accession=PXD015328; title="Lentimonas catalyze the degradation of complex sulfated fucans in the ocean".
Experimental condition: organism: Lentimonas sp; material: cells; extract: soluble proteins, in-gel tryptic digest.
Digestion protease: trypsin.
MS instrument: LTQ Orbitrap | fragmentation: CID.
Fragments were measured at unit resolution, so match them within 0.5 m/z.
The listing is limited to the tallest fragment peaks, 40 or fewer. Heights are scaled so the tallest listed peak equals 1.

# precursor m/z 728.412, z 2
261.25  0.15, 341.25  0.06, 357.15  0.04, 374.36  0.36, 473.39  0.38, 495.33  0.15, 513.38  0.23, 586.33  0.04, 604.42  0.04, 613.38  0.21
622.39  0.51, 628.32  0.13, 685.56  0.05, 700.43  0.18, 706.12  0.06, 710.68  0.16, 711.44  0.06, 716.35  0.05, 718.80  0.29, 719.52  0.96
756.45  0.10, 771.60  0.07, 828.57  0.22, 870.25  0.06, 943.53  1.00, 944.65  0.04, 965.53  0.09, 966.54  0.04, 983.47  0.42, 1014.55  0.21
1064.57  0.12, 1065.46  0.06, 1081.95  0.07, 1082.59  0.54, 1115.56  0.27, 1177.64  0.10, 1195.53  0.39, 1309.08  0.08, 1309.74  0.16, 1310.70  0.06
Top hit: IVQTADGANIVLNK (99%)
Monoisotopic mass: 1454.8093 Da
Explained intensity: 89%
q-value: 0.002
Observed mass: 1454.809 Da
Residues the ladder does not order: I1-V2
Peaks accounted for: y_2 = 261.25, y_3 = 374.36, y_4 = 473.39, y_5 = 586.33, y_6 = 700.43, y_7 = 771.60, y_8 = 828.57, y_9 = 943.53, y_10 = 1014.55, y_11 = 1115.56, y_12++ = 622.39, b_3 = 341.25, b_5 = 513.38, b_6 = 628.32, b_7 = 685.56, b_8 = 756.45, b_9 = 870.25, b_10 = 983.47, b_11 = 1082.59, b_12 = 1195.53, b_13 = 1309.74, y_3-NH3 = 357.15, y_12-H2O++ = 613.38, b_5-H2O = 495.33, b_10-H2O = 965.53, b_11-H2O = 1064.57, b_12-H2O = 1177.64, precursor-H2O++ = 719.52, y_9 isotope = 944.65, b_13 isotope = 1310.70